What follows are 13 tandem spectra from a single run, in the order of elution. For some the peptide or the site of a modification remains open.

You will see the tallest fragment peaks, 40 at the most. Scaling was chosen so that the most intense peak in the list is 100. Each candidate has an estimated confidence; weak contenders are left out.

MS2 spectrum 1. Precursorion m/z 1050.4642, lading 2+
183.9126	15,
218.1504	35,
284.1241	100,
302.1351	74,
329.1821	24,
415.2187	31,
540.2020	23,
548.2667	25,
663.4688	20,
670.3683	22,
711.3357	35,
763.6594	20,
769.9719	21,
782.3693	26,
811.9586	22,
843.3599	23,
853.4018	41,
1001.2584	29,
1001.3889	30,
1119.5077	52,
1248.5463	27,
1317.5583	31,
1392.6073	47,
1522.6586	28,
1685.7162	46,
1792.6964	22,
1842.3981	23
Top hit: ATELYEGSEHEAAYSNEAK picked at isotope +1 (secure, 99%)
Theoretical neutral mass: 2097.9127 Da
Protein match: Gas vesicle protein (CT1907, Q8KB82)
Protein's organism: Chlorobaculum tepidum
Annotation: 218.15 (y_2+) | 284.12 (b_3-H2O+) | 302.14 (b_3+) | 329.18 (y_3-H2O+) | 415.22 (b_4+) | 548.27 (y_5+) | 711.34 (y_6+) | 782.37 (y_7+) | 853.40 (y_8+) | 1119.51 (y_10+) | 1248.55 (y_11+) | 1317.56 (b_12+) | 1392.61 (y_13+)

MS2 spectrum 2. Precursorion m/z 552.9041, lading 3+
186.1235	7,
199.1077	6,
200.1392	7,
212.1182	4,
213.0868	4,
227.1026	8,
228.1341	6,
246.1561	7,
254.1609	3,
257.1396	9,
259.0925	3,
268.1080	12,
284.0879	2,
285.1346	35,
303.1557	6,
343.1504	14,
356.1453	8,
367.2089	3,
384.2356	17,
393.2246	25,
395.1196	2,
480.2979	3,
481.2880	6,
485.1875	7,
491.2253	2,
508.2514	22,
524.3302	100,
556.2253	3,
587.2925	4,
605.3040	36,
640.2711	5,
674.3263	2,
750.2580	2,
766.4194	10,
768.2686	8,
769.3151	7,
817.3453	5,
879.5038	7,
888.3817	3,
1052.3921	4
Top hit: FHPEEEAN[Ammonia-loss]DPDFAR (favoured, 75%); alternatively other (outside chance, 25%)
Annotation: 199.11 (int PE-CO) | 213.09 (int DP) | 227.10 (int PE) | 246.16 (y_2+) | 257.14 (a_2+) | 259.09 (int EE) | 284.09 (int AN[Ammonia-loss]D) | 285.13 (b_2+) | 303.16 (y_5++) | 356.15 (int PEE) | 393.22 (y_3+) | 485.19 (int PEEE) | 491.23 (y_4-NH3+) | 508.25 (y_4+) | 556.23 (int PEEEA) | 587.29 (y_5-H2O+) | 605.30 (y_5+) | 640.27 (b_5+) | 769.32 (b_6+) | 817.35 (y_7+) | 888.38 (y_8+) | 1052.39 (b_9+)

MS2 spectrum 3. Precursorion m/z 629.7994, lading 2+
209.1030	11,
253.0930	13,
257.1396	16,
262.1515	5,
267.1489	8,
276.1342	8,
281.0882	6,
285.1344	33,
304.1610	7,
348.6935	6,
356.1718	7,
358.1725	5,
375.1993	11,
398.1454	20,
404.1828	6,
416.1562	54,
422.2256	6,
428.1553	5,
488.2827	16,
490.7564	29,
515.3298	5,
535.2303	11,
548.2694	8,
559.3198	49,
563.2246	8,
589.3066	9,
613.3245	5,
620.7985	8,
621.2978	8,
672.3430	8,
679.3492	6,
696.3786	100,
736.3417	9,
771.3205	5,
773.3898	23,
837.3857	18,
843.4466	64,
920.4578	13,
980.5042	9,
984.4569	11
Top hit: YDHFHAIAER (secure, 99%)
Theoretical neutral mass: 1257.5891 Da
Protein match: Transketolase (tkt, Q8KBB9)
Protein's organism: Chlorobaculum tepidum
Annotation: 209.10 (int HA) | 253.09 (int DH) | 257.14 (int HF-CO) | 285.13 (int HF) | 304.16 (y_2+) | 348.69 (y_6++) | 356.17 (int FHA) | 358.17 (y_3-NH3+) | 375.20 (y_3+) | 398.15 (b_3-H2O+) | 416.16 (b_3+) | 422.23 (y_7++) | 488.28 (y_4+) | 490.76 (y_8++) | 535.23 (a_4+) | 548.27 (y_9++) | 559.32 (y_5+) | 563.22 (b_4+) | 620.80 (p-H2O++) | 621.30 (p-H2O++ iso1) | 679.35 (y_6-NH3+) | 696.38 (y_6+) | 771.32 (b_6+) | 843.45 (y_7+) | 980.50 (y_8+)

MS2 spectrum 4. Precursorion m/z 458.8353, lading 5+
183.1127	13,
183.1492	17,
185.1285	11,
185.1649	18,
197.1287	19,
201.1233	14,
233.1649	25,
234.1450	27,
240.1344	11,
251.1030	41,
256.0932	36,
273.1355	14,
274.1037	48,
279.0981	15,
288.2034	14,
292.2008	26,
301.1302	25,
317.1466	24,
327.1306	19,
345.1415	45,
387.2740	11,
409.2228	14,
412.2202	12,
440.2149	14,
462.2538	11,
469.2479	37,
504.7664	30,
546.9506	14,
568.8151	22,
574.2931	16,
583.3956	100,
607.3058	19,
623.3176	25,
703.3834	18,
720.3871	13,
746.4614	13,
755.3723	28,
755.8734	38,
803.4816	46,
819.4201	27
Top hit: FLDYLKEEDKATGRPYSTR picked at isotope +1 (probable, 90%)
Theoretical neutral mass: 2288.1437 Da
Protein match: Fructose-1,6-bisphosphatase class 1 (fbp, Q8KFG8)
Protein's organism: Chlorobaculum tepidum
Annotation: 233.16 (a_2+) | 469.25 (y_8++) | 504.77 (y_9++) | 568.82 (y_10++) | 623.32 (y_5+) | 755.37 (y_13++) | 755.87 (b_13++) | 819.42 (y_14++)

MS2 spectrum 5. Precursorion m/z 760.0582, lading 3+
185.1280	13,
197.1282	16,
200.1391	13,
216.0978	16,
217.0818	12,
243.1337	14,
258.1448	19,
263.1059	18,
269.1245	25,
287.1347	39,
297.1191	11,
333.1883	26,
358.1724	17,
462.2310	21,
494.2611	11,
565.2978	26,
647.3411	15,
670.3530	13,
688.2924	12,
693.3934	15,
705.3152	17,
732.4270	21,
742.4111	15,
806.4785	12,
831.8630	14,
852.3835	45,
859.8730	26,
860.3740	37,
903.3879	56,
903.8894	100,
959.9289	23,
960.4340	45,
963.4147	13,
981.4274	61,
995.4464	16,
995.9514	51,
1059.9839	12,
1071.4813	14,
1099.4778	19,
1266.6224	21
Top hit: IAKENNLEVTDEDIKAFAEK picked at isotope +1 (probable, 90%)
Theoretical neutral mass: 2276.1536 Da
Protein match: Trigger factor (tig, Q8KB57)
Protein's organism: Chlorobaculum tepidum
Annotation: 185.13 (b_2+) | 258.14 (y_2-H2O+) | 494.26 (y_4+) | 565.30 (y_5+) | 670.35 (b_6+) | 693.39 (y_6+) | 806.48 (y_7+) | 1266.62 (y_11+)

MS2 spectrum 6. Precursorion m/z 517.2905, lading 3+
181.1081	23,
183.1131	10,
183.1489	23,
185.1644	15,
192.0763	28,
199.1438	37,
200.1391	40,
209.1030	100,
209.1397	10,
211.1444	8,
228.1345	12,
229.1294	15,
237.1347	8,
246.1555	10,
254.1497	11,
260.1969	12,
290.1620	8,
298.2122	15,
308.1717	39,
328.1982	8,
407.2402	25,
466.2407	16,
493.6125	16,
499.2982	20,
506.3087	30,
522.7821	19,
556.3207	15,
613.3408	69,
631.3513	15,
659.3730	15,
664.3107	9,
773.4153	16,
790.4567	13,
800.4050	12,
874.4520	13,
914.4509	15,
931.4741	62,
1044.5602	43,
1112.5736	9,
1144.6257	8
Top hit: AHVVVIGGGFGGAT[Dehydrated]VAR (probable, 85%); alternatively other (outside chance, 15%)
Theoretical neutral mass: 1548.8525 Da
Protein match: Sulfide dehydrogenase, flavoprotein subunit (fccB-1, Q8KDN1)
Protein's organism: Chlorobaculum tepidum
Annotation: 181.11 (a_2+) | 183.11 (int T[Dehydrated]V) | 199.14 (int VV) | 209.10 (b_2+) | 209.14 (int HV-CO) | 228.13 (int IGG) | 229.13 (y_2-NH3+) | 237.13 (int HV) | 246.16 (y_2+) | 254.15 (int AT[Dehydrated]V) | 290.16 (b_3-H2O+) | 298.21 (int VVV) | 308.17 (b_3+) | 328.20 (y_3-NH3+) | 407.24 (b_4+) | 466.24 (y_11++) | 493.61 (y_16+++) | 499.30 (y_5+) | 506.31 (b_5+) | 522.78 (y_12++) | 556.32 (y_6+) | 613.34 (y_7+) | 790.46 (b_9+) | 800.41 (y_9-NH3+) | 874.45 (y_10+) | 914.45 (y_11-NH3+) | 931.47 (y_11+) | 1044.56 (y_12+)

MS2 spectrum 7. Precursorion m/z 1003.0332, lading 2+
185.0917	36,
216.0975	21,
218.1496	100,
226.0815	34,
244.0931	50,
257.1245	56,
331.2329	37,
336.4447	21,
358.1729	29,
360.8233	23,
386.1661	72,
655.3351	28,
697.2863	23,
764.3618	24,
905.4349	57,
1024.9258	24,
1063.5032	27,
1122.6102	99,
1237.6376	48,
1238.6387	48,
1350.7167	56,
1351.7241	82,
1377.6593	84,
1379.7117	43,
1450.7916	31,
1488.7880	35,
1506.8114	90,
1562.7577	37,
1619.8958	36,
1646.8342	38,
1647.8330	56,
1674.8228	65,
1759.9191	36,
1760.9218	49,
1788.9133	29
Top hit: AANELGVLDGVTTNPSLIAK, carrying a sodium ion in place of a proton (+21.982 Da) at an undetermined site (uncertain, 40%); alternatively other (uncertain, 60%)
Annotation: 185.09 (int PS) | 216.10 (int TN) | 218.15 (y_2+) | 226.08 (int NE-H2O) | 244.09 (int NE) | 257.12 (b_3+) | 331.23 (y_3+) | 358.17 (a_4+) | 386.17 (b_4+) | 655.34 (b_7+) | 905.43 (b_9+) | 1237.64 (y_12+) | 1238.64 (y_12+ iso1) | 1350.72 (y_13+) | 1351.72 (y_13+ iso1) | 1377.66 (b_14+) | 1488.79 (y_15-H2O+) | 1506.81 (y_15+) | 1619.90 (y_16+) | 1646.83 (a_17+) | 1647.83 (a_17+ iso1) | 1674.82 (b_17+)

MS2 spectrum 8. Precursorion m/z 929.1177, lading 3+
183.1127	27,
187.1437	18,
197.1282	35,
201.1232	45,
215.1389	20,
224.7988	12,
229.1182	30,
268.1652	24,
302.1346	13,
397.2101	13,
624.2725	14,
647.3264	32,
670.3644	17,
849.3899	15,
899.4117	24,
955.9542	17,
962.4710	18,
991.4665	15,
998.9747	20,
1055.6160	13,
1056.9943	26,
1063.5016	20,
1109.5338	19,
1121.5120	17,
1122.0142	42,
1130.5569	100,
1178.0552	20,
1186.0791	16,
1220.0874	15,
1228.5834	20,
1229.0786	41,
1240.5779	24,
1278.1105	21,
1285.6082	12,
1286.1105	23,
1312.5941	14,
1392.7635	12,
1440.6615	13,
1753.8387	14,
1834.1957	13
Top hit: LTAEMLESRPPGWADPAISDQWTGR picked at isotope +1 (probable, 90%)
Theoretical neutral mass: 2783.3337 Da
Protein match: Uncharacterized protein (CT0657, Q8KEN0)
Protein's organism: Chlorobaculum tepidum
Annotation: 187.14 (a_2+) | 197.13 (b_2-H2O+) | 215.14 (b_2+) | 268.17 (b_3-H2O+) | 302.13 (int TAE) | 397.21 (b_4-H2O+) | 647.33 (y_5+) | 849.39 (y_7+) | 962.47 (y_8+) | 998.97 (y_18++) | 1063.50 (y_19++) | 1130.56 (y_10+) | 1285.61 (y_23++) | 1286.11 (y_23++ iso1) | 1753.84 (y_16+)

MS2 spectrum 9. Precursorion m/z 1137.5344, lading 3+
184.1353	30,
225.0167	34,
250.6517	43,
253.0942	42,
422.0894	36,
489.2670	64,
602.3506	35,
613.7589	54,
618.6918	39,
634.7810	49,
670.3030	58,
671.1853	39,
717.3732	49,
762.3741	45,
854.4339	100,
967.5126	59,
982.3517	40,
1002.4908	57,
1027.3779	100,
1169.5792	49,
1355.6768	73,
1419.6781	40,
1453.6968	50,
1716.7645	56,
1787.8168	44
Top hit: MIDHGENDDKIIAVAADDMSVSDIHDIGDLGK picked at isotope +1 (probable, 90%)
Theoretical neutral mass: 3408.5813 Da
Protein match: inorganic diphosphatase (ppa, Q8KE67)
Protein's organism: Chlorobaculum tepidum
Annotation: 253.09 (int DH) | 489.27 (y_5+) | 602.35 (y_6+) | 634.78 (b_11++) | 717.37 (y_7+) | 854.43 (y_8+) | 967.51 (y_9+) | 1027.38 (b_9+) | 1169.58 (y_11+) | 1355.68 (y_13+) | 1419.68 (y_27-H2O++) | 1716.76 (y_16+) | 1787.82 (y_17+)

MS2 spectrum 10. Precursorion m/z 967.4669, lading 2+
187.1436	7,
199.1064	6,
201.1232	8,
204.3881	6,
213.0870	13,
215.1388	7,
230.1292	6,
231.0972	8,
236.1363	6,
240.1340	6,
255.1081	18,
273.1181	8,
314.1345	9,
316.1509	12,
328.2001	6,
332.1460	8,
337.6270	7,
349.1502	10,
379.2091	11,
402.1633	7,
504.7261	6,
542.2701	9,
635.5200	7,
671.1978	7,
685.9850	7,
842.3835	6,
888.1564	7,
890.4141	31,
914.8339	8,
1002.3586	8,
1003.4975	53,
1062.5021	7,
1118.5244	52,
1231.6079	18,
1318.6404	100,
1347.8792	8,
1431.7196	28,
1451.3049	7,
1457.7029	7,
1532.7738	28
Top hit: GNTETISLDISNFYFGR (secure, 99%)
Theoretical neutral mass: 1932.9218 Da
Protein match: Uncharacterized protein (CT1804, Q8KBI3)
Protein's organism: Chlorobaculum tepidum
Annotation: 187.14 (int TI-CO) | 201.12 (int IS) | 213.09 (int TE-H2O) | 215.14 (int TI) | 231.10 (int TE) | 255.11 (b_3-H2O+) | 273.12 (b_3+) | 314.13 (int TET-H2O) | 316.15 (int SLD) | 332.15 (int TET) | 349.15 (int SNF) | 379.21 (y_3+) | 402.16 (b_4+) | 542.27 (y_4+) | 890.41 (y_7+) | 1003.50 (y_8+) | 1118.52 (y_9+) | 1231.61 (y_10+) | 1318.64 (y_11+) | 1431.72 (y_12+) | 1532.77 (y_13+)

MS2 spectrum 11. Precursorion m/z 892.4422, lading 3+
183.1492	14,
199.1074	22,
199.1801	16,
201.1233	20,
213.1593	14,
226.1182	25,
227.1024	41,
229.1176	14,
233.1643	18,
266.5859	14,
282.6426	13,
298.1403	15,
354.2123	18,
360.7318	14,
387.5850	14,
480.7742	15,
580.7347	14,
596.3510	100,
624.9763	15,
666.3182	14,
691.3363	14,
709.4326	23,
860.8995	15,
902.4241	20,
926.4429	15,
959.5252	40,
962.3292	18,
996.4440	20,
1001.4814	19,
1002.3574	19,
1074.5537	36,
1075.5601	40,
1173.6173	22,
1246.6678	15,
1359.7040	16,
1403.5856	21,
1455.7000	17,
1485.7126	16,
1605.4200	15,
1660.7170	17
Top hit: PEAEKQIM[Oxidation]ELMDAVDSYIPQPVR (uncertain, 55%); alternatively PEAEKQIMELM[Oxidation]DAVDSYIPQPVR (outside chance, 35%)
Protein match: Elongation factor Tu (tuf, Q8KAH0)
Protein's organism: Chlorobaculum tepidum
Annotation (best match): 199.11 (a_2+) | 226.12 (int PQ) | 227.10 (b_2+) | 298.14 (b_3+) | 354.21 (y_3-NH3+) | 596.35 (y_5+) | 666.32 (b_6-NH3+) | 709.43 (y_6+) | 902.42 (b_16++) | 926.44 (b_8-NH3+) | 959.53 (y_8+) | 1074.55 (y_9+) | 1075.56 (y_9+ iso1) | 1173.62 (y_10+) | 1359.70 (y_12+)

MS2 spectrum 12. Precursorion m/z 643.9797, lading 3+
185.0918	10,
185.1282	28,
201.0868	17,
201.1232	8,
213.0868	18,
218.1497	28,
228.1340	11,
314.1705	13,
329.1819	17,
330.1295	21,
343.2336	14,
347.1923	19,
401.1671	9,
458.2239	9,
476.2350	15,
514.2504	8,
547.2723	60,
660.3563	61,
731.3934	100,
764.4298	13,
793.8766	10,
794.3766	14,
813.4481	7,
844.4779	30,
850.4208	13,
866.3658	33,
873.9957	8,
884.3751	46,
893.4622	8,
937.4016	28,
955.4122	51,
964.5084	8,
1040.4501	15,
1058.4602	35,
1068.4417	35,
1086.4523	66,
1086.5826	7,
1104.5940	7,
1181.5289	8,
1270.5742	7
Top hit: ETLNAFADAMIAIAEEAK with a sodium ion in place of a proton (+21.982 Da) (unlocalised) (probable, 90%)
Protein match: Probable glycine dehydrogenase (decarboxylating) subunit 2 (gcvPB, Q8KAN3)
Protein's organism: Chlorobaculum tepidum
Annotation: 185.13 (int IA) | 201.09 (int AE) | 201.12 (y_2-NH3+) | 213.09 (b_2-H2O+) | 218.15 (y_2+) | 228.13 (int LN) | 314.17 (int IAE) | 329.18 (y_3-H2O+) | 330.13 (int AEE) | 347.19 (y_3+) | 401.17 (int AEEA) | 458.22 (b_4+) | 476.24 (y_4+) | 547.27 (y_5+) | 660.36 (y_6+) | 731.39 (y_7+) | 793.88 (y_15++) | 794.38 (y_15++ iso1) | 844.48 (y_8+) | 850.42 (y_16++) | 866.37 (b_8-H2O+) | 884.38 (b_8+) | 937.40 (b_9-H2O+) | 955.41 (b_9+) | 1058.46 (a_10+) | 1068.44 (b_10-H2O+) | 1086.45 (b_10+) | 1181.53 (b_11-H2O+) | 1270.57 (b_12+)

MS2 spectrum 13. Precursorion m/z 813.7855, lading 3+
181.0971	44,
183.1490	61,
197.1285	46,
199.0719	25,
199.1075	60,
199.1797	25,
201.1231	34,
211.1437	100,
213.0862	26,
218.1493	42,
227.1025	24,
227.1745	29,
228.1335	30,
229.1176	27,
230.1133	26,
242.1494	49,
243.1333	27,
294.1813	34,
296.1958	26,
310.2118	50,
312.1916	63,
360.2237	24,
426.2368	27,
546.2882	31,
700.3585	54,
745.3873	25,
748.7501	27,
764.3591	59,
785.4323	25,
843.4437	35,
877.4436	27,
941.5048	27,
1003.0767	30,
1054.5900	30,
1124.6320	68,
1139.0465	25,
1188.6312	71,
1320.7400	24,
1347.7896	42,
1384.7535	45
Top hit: GIAFGADLPLVPVPTLLAM[Oxidation]ADAAAK picked at isotope +1 (probable, 90%)
Theoretical neutral mass: 2437.3291 Da
Protein match: N(6)-L-threonylcarbamoyladenine synthase (CT0139, Q8KG29)
Protein's organism: Chlorobaculum tepidum
Annotation: 201.12 (y_2-NH3+) | 218.15 (y_2+) | 242.15 (b_3+) | 294.18 (int PVP) | 296.20 (int VPV) | 310.21 (int PLV) | 312.19 (int PTL) | 360.22 (y_4+) | 546.29 (y_6+) | 700.36 (y_8-CH4SO+) | 745.39 (b_8+) | 764.36 (y_8+) | 877.44 (y_9+) | 1054.59 (b_11+) | 1124.63 (y_12-CH4SO+) | 1188.63 (y_12+) | 1384.75 (y_14+)

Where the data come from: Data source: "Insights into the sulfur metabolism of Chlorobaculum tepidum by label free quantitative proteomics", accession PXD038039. Organism(s): Chlorobaculum tepidum TLS. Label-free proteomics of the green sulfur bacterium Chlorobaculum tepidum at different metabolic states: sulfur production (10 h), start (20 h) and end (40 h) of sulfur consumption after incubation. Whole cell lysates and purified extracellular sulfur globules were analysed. The sample: material: whole cell lysate; time: 20 hours post incubation. Cleaved with trypsin. Peptide fragmentation: HCD.